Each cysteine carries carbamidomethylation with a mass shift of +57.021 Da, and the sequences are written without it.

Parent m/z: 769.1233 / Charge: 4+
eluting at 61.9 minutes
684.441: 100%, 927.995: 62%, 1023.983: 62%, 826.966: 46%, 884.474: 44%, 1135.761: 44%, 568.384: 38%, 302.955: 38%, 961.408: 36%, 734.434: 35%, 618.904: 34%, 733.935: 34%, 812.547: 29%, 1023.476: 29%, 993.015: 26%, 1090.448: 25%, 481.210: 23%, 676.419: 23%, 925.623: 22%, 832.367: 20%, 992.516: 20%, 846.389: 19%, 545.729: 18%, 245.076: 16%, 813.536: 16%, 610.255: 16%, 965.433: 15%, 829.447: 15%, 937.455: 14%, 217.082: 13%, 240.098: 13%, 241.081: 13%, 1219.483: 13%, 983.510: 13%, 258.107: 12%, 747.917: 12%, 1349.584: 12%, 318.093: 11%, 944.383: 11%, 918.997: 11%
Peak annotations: 684.441 y6; 812.547 y7 +K; 925.623 y8 +L; 1135.761 y10 +PI; 568.384 y10++; 618.904 y11++ +T; 676.419 y12++ +D; 733.935 y13++ +D; 826.966 y15++ +DA; 884.474 y16++ +D; 927.995 y17++ +S; 992.516 y18++ +E; 846.389 b7; 961.408 b8 +D; 481.210 b8++; 1090.448 b9 +E; 545.729 b9++; 1219.483 b10 +E; 610.255 b10++; 918.997 y17-H2O++; 983.510 y18-H2O++; 944.383 b8-NH3; 217.082 internal ES; 245.076 internal DE; 318.093 internal SDD; 734.434 y13++ 13C; 993.015 y18++ 13C
Peptide: KSKDEEEDEESDDADDTPILKPVSLLR [confident]
Molecular formula: C128H209N33O54 | Precursor mass error: +0.6 ppm | Explained intensity: 74% | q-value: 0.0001 | Protein match: Histone acetyltransferase KAT6A (KAT6A, Q92794) | Protein positions: 1103-1129 | Precursor neutral mass: 3072.464 Da | Residues whose order the peaks leave open: K1-E7, D13-A14, P18-I19, P22-R27

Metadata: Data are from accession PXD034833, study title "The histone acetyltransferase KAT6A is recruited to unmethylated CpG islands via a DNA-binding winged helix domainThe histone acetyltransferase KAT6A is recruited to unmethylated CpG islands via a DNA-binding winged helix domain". Origin (species): Homo sapiens. The sample: strain: HEK293; material: cells; extract: FLAG immunoprecipitation. The proteins underwent trypsin digestion. Spectra from Q Exactive HF, fragmentation method HCD.